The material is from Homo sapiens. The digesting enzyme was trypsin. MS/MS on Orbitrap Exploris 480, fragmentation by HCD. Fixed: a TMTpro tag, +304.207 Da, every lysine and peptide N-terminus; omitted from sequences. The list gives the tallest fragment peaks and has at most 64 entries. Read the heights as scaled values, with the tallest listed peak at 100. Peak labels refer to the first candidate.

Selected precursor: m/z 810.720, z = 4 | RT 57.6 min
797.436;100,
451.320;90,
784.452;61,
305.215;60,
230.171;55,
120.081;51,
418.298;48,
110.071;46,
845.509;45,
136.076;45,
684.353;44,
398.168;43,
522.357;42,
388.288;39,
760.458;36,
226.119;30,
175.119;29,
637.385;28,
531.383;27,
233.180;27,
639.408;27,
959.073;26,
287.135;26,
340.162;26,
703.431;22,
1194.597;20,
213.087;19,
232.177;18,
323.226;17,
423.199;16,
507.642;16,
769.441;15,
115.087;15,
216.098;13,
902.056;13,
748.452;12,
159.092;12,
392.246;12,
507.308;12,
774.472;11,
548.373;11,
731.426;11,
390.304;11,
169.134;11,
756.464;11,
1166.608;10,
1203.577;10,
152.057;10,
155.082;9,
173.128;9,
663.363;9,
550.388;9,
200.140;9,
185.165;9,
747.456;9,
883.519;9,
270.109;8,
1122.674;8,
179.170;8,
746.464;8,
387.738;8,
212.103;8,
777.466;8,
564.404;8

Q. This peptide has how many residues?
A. 22 residues long.

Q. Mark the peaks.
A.
- y1, 451.320
- y2, 522.357
- y3, 637.385
- y4, 784.452
- y5, 883.519
- b1, 418.298
- b2, 531.383
- b4, 703.431
- b5, 774.472
- b6, 845.509
- b7²⁺, 639.408
- b9²⁺, 760.458
- b12²⁺, 902.056
- b13²⁺, 959.073
- b5-H2O, 756.464
- a1, 390.304
- int. NPQ, 340.162
- imm. F, 120.081
- tag ion, 305.215

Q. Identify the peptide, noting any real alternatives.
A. LIGDAAKNQVALNPQNTVFDAK 0.99

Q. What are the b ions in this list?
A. b1, b2, b4, b5, b6, b7, b9, b12 and b13.

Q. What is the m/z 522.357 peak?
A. m/z: 522.357 | Ion: y2 | Description: the last 2 residues (AK), charge 1+

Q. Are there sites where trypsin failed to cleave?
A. Cleavage did not occur after K7; the total is 1.